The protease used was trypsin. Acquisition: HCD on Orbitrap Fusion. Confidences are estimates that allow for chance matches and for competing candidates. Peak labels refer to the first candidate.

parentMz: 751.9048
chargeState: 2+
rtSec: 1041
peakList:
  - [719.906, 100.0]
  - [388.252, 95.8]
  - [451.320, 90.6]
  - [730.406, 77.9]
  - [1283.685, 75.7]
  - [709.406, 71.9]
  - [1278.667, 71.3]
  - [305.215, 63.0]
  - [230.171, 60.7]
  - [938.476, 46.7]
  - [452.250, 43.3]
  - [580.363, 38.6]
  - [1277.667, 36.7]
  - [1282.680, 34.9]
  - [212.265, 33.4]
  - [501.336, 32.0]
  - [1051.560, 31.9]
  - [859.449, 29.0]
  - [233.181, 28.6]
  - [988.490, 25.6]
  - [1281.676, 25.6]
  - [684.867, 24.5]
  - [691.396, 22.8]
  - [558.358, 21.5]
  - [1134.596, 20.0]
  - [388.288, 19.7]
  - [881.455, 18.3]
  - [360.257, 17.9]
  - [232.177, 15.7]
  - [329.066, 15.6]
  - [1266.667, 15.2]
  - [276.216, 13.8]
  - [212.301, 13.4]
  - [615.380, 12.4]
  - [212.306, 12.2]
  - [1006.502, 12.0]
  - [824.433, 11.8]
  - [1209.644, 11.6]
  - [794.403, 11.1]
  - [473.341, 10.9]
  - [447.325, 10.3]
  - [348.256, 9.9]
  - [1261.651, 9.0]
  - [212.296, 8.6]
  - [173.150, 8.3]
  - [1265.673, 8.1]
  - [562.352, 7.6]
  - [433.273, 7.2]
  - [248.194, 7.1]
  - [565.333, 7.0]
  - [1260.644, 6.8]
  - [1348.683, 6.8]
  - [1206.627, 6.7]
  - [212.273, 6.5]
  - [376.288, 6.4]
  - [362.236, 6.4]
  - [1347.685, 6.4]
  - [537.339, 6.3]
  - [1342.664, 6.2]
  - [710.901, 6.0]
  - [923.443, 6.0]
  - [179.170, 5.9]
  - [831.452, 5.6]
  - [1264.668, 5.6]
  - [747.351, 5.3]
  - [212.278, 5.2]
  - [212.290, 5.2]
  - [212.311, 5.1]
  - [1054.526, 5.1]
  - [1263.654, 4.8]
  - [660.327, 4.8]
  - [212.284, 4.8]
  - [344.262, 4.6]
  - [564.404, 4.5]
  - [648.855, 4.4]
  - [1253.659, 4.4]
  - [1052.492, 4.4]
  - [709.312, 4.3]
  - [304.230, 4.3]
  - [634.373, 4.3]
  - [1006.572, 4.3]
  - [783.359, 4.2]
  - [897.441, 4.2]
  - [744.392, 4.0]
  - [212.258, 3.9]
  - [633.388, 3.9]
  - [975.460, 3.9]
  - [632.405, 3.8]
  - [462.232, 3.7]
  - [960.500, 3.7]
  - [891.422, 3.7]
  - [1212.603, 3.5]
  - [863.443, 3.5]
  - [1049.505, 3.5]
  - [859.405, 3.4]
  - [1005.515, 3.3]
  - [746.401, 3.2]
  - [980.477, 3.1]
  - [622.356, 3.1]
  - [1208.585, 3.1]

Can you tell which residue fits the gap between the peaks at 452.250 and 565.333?
Gap: 113.083 | Match: leucine or isoleucine (L/I) | Residue mass: 113.084

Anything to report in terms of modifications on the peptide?
Yep: a TMTpro tag on the N-terminus, oxidation on M1 and a TMTpro tag on K8.

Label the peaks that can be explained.
y1 (451.320) | y2 (580.363) | y3 (709.406) | y4 (824.433) | y5 (881.455) | y6 (938.476) | y7 (1051.560) | b1 (452.250) | b2 (565.333) | b3 (622.356) | b5 (794.403) | b6 (923.443) | b7 (1052.492) | y2-H2O (562.352) | y3-H2O (691.396) | y5-H2O (863.443) | b2-CH4SO (501.336) | b3-CH4SO (558.358) | b4-CH4SO (615.380) | b5-CH4SO (730.406) | b6-CH4SO (859.449) | b7-CH4SO (988.490) | a2 (537.339) | parent-CH4SO(2+) (719.906) | tag ion (305.215)

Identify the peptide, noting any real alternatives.
[TMTpro]-M[Oxidation]LGGDEEK[TMTpro]
Confidence: 0.99

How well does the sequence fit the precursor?
Theoretical m/z 751.9044; mass error +0.5 ppm.

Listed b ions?
b1, b2, b3, b5, b6 and b7.

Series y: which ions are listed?
y1, y2, y3, y4, y5, y6 and y7.

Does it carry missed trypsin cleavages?
Zero.